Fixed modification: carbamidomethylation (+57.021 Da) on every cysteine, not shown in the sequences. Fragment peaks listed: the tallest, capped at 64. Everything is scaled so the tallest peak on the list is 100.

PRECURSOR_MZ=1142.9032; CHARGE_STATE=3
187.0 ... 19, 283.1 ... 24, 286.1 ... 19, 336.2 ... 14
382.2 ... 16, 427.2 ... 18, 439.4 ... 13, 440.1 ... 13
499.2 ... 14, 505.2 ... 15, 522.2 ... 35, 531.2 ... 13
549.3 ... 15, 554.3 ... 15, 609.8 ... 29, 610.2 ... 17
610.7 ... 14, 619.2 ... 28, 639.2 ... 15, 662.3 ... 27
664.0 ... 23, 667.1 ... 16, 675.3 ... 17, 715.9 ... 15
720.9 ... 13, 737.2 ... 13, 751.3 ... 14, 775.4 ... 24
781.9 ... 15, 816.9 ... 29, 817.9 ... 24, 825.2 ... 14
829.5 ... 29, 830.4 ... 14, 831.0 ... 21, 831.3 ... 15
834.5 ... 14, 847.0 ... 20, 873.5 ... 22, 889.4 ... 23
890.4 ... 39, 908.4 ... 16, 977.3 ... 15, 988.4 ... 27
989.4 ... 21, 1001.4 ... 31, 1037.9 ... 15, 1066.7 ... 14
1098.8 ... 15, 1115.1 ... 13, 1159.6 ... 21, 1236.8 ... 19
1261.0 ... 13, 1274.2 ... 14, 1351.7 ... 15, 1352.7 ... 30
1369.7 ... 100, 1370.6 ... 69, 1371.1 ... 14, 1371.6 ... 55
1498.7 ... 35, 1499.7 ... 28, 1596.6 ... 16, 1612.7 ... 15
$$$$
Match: DAVPGIVHDTSTTGSTLYIEPNAVVNLNNQMR, probability 0.90
Mods: none
Theoretical neutral mass: 3425.6885 Da
Explained intensity: 34%
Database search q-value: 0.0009
Source protein: Endonuclease MutS2 (mutS2, Q10ZB7)
Protein's organism: Trichodesmium erythraeum
Measured neutral mass: 3425.688 Da
Residues the ladder does not order: D1-A2, P4-G5, I6-Y18, P21-V24, N28-R32
Matched peaks: 187.0 = b2; 286.1 = b3; 440.1 = b5; 531.2 = y4-NH3; 662.3 = y5; 775.4 = y6; 889.4 = y7; 908.4 = b18^2; 988.4 = y8; 989.4 = y8 13C; 1351.7 = b14 or y12-H2O; 1352.7 = y12-NH3; 1369.7 = y12; 1370.6 = y12 13C; 1498.7 = y13; 1499.7 = y13 13C

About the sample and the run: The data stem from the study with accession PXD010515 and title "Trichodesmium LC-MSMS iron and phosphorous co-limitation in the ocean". The sample under study is from Trichodesmium erythraeum IMS101. Experimental condition: strain: IMS101. Proteins were subjected to digestion with trypsin. Spectrometer: Orbitrap Fusion. Fragment tolerance: 0.5 m/z.